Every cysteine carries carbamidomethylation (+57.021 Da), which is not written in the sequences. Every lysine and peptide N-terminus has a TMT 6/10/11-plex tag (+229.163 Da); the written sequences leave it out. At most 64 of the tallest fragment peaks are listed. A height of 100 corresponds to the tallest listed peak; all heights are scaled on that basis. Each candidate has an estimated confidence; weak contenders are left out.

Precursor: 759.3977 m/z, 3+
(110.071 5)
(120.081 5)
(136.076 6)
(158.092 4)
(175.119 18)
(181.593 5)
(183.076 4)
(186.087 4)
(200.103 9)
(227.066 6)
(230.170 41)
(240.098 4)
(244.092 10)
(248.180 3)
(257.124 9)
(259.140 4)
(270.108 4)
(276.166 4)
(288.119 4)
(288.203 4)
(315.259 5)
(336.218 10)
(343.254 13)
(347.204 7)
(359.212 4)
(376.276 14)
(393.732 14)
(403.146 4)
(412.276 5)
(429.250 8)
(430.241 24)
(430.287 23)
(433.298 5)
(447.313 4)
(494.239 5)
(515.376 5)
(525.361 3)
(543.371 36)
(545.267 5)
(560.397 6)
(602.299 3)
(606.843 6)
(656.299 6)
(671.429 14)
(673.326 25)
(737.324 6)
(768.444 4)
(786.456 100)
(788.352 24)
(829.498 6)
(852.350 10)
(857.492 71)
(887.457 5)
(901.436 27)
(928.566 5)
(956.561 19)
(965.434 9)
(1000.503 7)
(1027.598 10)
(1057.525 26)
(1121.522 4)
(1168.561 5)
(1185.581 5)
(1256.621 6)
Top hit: LSLQDAVAQGVIDQDM[+15.9949]ATR
Confidence in the match: very strong
Next best: n/a
PTMs: oxidation on M16
Error: +1.4 ppm
Cleavages seen: 16 of 18
Neutral mass: 2275.171 Da
Order not shown by the fragments: G10-V11, Q14-D15
Fragment ions:
158.09 → y1-17
175.12 → y1
186.09 → internal-QG
200.10 → internal-AQ
230.17 → cleaved tag
244.09 → internal-QD
257.12 → internal-AQG
259.14 → y2-17
276.17 → y2
315.26 → a1
343.25 → b1
347.20 → y3
412.28 → b2-18
430.24 → y4-64
430.29 → b2
494.24 → y4
515.38 → a3
525.36 → b3-18
543.37 → b3
545.27 → y5-64
671.43 → b4
673.33 → y6-64
737.32 → y6
768.44 → b5-18
786.46 → b5
788.35 → y7-64
829.50 → a6
852.35 → y7
857.49 → b6
901.44 → y8-64
928.57 → a7
956.56 → b7
965.43 → y8
1000.50 → y9-64
1027.60 → b8
1057.53 → y10-64
1121.52 → y10
1185.58 → y11-64
1256.62 → y12-64

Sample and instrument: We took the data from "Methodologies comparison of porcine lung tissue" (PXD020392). Sample species: Sus scrofa domesticus. The sample: material: lung tissue; tmt mix: control and hydrogen sulfide inhalation lung samples; fraction: fraction 4. Digestion protease: trypsin. Fragmentation: HCD; instrument: Orbitrap Fusion Lumos.